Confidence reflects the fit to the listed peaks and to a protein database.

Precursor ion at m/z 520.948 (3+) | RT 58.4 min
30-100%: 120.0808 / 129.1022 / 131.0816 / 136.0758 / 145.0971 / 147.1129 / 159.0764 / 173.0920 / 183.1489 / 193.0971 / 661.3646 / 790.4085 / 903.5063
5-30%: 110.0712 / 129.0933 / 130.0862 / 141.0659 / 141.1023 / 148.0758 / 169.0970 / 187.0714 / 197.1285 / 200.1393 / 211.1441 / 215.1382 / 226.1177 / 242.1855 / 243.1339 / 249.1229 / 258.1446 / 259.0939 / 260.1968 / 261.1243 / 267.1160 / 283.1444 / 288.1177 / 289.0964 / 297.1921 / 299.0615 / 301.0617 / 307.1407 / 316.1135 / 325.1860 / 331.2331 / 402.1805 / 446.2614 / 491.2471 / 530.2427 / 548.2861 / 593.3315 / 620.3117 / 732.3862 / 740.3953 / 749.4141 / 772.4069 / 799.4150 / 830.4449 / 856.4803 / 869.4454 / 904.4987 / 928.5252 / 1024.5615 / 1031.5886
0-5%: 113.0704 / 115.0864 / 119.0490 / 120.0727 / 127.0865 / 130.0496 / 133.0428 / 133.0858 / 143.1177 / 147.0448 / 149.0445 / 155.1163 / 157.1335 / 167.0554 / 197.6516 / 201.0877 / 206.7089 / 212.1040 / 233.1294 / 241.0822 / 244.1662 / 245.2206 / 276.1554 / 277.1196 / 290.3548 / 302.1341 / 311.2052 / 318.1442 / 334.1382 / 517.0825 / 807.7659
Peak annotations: 147.1129 (y1) | 260.1968 (y2) | 331.2331 (y3) | 548.2861 (y5) | 661.3646 (y6) | 790.4085 (y7) | 903.5063 (y8) | 1031.5886 (y9) | 159.0764 (b2) | 288.1177 (b3) | 530.2427 (b5) | 129.1022 (y1-H2O) | 130.0862 (y1-NH3) | 242.1855 (y2-H2O) | 772.4069 (y7-H2O) | 141.0659 (b2-H2O) | 131.0816 (a2) | 289.0964 (internal-GC[+57.0215]A) | 316.1135 (internal-GEE) | 402.1805 (internal-IGC[+57.0215]A) | 133.0428 (immonium C(cam)) | 904.4987 (y8 isotope)
Proposed sequence: TGEEIKIEIGC[+57.0215]AIK
Posterior probability: 99%
Next best: none in contention
Modified residues: carbamidomethylation on C11; Share of listed intensity explained: 37%

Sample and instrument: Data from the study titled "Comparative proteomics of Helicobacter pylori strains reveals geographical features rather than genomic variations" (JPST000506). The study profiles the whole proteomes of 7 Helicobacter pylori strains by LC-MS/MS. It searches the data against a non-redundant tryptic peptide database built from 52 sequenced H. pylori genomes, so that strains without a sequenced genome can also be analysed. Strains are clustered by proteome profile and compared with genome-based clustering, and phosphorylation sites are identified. Recorded for this sample: organism: Helicobacter pylori. Protease: trypsin.